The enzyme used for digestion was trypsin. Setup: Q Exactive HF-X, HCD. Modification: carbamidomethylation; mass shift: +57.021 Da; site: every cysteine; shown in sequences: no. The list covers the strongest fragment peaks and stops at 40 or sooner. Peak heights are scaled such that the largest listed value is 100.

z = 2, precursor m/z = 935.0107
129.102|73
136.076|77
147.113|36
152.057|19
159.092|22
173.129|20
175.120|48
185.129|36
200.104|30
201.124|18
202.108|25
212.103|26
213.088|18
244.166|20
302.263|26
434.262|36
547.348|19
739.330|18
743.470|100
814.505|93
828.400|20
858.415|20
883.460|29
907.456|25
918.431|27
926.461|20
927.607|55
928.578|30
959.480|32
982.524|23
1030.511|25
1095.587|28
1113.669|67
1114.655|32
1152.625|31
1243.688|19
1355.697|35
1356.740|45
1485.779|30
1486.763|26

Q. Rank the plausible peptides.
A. LAAQENEWLAPVISSIK
Match probability: 99%
Close rivals: nothing close

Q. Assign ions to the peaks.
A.
147.113	y1
434.262	y4
547.348	y5
743.470	y7
814.505	y8
1113.669	y10
185.129	b2
129.102	y1-H2O
739.330	b7-NH3
159.092	immonium W

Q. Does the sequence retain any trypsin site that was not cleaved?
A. No missed cleavages.